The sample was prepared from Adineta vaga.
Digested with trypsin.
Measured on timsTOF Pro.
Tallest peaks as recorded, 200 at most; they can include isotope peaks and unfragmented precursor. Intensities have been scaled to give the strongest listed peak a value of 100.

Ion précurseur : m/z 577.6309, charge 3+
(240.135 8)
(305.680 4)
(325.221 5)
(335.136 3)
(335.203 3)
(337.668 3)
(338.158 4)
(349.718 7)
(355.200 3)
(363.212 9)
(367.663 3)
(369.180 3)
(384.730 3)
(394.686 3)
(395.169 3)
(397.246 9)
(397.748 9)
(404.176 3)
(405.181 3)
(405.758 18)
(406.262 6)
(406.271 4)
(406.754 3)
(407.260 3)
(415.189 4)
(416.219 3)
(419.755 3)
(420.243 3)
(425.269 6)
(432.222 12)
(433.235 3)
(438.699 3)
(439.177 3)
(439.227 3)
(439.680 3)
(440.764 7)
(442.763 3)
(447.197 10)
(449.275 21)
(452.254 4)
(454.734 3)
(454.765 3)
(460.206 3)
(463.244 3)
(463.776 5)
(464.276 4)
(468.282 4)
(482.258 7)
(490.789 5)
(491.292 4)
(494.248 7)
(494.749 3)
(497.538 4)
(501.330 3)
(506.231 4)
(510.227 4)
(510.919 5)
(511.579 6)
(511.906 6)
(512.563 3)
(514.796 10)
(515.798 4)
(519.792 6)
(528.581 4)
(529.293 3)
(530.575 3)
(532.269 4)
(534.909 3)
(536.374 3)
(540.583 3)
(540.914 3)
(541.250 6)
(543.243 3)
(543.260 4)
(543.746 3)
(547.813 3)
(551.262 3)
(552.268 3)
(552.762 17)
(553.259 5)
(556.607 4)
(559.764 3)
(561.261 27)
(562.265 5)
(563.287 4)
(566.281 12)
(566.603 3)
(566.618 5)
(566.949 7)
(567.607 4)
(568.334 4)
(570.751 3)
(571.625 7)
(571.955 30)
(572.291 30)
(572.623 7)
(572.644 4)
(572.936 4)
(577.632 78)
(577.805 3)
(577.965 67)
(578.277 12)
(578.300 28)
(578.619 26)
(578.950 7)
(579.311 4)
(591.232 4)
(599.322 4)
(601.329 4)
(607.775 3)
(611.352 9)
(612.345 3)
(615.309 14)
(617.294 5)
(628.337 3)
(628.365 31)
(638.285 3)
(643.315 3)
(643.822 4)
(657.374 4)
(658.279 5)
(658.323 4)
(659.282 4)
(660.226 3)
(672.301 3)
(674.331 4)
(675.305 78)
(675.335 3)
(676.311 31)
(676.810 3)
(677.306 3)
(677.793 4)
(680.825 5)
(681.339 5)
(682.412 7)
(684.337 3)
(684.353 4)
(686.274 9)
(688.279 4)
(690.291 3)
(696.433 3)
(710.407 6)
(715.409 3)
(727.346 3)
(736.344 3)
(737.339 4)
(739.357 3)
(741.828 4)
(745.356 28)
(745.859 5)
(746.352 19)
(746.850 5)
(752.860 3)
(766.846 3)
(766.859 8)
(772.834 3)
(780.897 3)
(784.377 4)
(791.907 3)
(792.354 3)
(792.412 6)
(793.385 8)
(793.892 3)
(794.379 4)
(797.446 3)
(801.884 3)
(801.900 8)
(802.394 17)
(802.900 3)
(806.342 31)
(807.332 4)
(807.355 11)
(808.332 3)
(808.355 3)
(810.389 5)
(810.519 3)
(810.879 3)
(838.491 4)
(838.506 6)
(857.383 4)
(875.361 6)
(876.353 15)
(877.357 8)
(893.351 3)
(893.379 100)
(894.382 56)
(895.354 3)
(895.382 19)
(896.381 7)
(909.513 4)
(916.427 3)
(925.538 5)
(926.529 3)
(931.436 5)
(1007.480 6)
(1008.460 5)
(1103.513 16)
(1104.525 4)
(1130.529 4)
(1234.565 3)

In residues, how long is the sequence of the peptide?
14 residues long.

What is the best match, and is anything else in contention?
KIEKEPISMNEQER [high, 99%]

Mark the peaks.
305.68 b5-H2O^2, 338.16 y5^2, 355.20 internal KEP, 363.21 b6^2, 395.17 y6-NH3^2, 415.19 y3-NH3, 419.76 b7^2, 432.22 y3, 447.20 y7^2, 454.77 b8-NH3^2, 468.28 internal KEPI, 519.79 b9-H2O^2, 543.26 y4-H2O, 561.26 y4, 562.27 y4 iso1, 571.63 p-H2O^3, 571.96 p-NH3^3, 572.29 p-NH3^3 iso1, 572.62 p-NH3^3 iso2, 577.63 p^3, 577.97 p^3 iso1, 578.30 p^3 iso2, 607.78 y10-H2O^2, 611.35 b5-NH3, 628.37 b5, 658.28 y5-NH3, 659.28 y5-NH3 iso1, 672.30 internal PISMNE, 675.31 y5, 676.31 y5 iso1, 680.83 y11^2, 736.34 y12-H2O^2, 745.36 y12^2, 745.86 y12^2 iso1, 793.39 y13-NH3^2, 793.89 y13-NH3^2 iso1, 801.90 y13^2, 806.34 y6, 838.51 b7, 875.36 y7-H2O, 876.35 y7-NH3, 877.36 y7-NH3 iso1, 893.38 y7, 894.38 y7 iso1, 895.38 y7 iso2, 896.38 y7 iso3, 925.54 b8, 1103.51 y9, 1104.53 y9 iso1